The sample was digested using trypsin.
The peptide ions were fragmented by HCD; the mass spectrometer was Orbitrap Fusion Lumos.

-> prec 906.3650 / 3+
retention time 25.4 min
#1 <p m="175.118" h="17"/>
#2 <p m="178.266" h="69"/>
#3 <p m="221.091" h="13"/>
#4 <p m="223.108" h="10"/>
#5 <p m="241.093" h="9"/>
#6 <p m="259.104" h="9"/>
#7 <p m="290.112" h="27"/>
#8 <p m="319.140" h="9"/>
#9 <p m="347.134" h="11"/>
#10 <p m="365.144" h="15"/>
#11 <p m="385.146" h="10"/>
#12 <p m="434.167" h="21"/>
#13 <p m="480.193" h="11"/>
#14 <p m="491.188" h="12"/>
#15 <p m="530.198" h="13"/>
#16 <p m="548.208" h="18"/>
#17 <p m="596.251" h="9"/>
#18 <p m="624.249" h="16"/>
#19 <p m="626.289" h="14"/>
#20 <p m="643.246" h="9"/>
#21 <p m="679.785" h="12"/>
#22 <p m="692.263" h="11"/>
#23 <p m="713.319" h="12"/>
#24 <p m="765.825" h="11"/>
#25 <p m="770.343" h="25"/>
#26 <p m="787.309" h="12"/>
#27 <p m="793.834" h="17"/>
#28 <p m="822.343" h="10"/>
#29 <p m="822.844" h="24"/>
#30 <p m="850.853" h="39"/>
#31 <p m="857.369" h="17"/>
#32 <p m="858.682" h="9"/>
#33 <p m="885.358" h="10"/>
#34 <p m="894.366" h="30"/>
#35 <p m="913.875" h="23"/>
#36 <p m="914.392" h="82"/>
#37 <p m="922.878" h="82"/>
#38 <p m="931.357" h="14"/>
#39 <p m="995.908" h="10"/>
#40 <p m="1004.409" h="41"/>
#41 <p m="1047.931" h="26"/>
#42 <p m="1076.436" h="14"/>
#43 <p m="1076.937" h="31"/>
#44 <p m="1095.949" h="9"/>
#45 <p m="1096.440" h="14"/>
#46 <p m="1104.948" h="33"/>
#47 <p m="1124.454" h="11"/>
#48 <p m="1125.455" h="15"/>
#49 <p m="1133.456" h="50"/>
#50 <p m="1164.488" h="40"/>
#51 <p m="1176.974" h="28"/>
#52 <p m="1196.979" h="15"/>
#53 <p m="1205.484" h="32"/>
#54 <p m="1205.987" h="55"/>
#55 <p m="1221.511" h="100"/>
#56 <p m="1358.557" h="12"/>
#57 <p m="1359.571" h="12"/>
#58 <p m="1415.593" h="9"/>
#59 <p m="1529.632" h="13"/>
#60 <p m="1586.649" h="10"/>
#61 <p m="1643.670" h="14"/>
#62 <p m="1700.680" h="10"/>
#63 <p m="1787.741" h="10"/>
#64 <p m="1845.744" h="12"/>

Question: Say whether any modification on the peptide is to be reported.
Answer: No.

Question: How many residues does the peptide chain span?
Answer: It has 32 residues.

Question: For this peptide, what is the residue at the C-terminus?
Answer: Residue: arginine (R).

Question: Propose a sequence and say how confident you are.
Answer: GSYGSGGGSYGSGGGGGGHGSYGSGSSSGGYR, almost certain

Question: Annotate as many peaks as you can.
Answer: 175.118 = y1, 221.091 = internal YG, 259.104 = internal GSGG, 290.112 = b3-H2O, 347.134 = b4-H2O, 365.144 = b4, 434.167 = b5-H2O, 491.188 = b6-H2O, 548.208 = b7-H2O, 626.289 = y6, 679.785 = y14++, 692.263 = b9-H2O, 713.319 = y7, 770.343 = y8, 793.834 = y18++, 822.343 = y19++, 850.853 = y20++, 857.369 = y9, 885.358 = y21-H2O++, 894.366 = y21++, 913.875 = y22-H2O++, 914.392 = y10, 922.878 = y22++, 995.908 = y23-NH3++, 1004.409 = y23++, 1047.931 = y24++, 1076.436 = y25++, 1076.937 = y25++ M+1, 1095.949 = y26-H2O++, 1096.440 = y26-NH3++, 1104.948 = y26++, 1124.454 = y27-H2O++, 1164.488 = y12, 1176.974 = y28++, 1196.979 = y29-NH3++, 1205.484 = y29++, 1205.987 = y29++ M+1, 1221.511 = y13, 1358.557 = y14, 1359.571 = y14 M+1, 1415.593 = y15, 1529.632 = y17, 1586.649 = y18, 1643.670 = y19, 1700.680 = y20, 1787.741 = y21

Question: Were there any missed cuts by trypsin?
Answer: Missed sites: 0.